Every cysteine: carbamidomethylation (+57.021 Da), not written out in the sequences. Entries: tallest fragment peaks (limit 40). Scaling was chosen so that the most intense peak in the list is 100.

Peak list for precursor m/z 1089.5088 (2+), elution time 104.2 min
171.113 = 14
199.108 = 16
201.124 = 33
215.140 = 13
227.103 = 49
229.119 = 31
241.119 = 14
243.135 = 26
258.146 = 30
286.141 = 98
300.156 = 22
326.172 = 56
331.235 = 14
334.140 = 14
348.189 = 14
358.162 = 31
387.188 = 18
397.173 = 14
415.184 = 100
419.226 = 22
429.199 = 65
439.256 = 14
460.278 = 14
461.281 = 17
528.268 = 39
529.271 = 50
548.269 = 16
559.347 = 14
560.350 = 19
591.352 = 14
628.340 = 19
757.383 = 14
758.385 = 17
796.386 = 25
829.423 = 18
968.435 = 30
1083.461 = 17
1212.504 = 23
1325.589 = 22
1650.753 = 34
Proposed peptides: {"DGIEIPEVIEDGDTFEANSK": "99%"}
Modified residues: none
Formula: C93H144N22O38
Error: +0.9 ppm
Explained intensity: 73%
Source protein: Multifunctional fusion protein (rph, D5RCS6)
Precursor neutral mass: 2177.003 Da
Matched peaks:
171.113 = 14 <int GI>
199.108 = 16 <int PE-CO>
201.124 = 33 <int EV-CO>
215.140 = 13 <int IE-CO>
227.103 = 49 <int PE>
229.119 = 31 <int EV>
241.119 = 14 <n/a>
243.135 = 26 <int IE>
258.146 = 30 <a3>
286.141 = 98 <b3>
300.156 = 22 <int GIE>
326.172 = 56 <int PEV>
331.235 = 14 <n/a>
334.140 = 14 <n/a>
348.189 = 14 <y3>
358.162 = 31 <int IED>
387.188 = 18 <a4>
397.173 = 14 <b4-H2O>
415.184 = 100 <b4>
419.226 = 22 <y4>
429.199 = 65 <n/a>
439.256 = 14 <int IPEV>
460.278 = 14 <n/a>
461.281 = 17 <n/a>
528.268 = 39 <b5>
529.271 = 50 <n/a>
548.269 = 16 <y5>
559.347 = 14 <n/a>
560.350 = 19 <n/a>
591.352 = 14 <n/a>
628.340 = 19 <n/a>
757.383 = 14 <n/a>
758.385 = 17 <n/a>
796.386 = 25 <y7>
829.423 = 18 <n/a>
968.435 = 30 <y9>
1083.461 = 17 <y10>
1212.504 = 23 <y11>
1325.589 = 22 <y12>
1650.753 = 34 <y15>

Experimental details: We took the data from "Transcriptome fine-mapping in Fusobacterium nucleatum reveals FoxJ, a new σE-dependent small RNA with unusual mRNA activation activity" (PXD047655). The sample was taken from Fusobacterium nucleatum subsp. nucleatum ATCC 23726. Sample conditions: strain: ATCC 23726; material: cells; genome: NZ_CP028109.1. Cleaved with trypsin. Spectra from Orbitrap Fusion, fragmentation method HCD.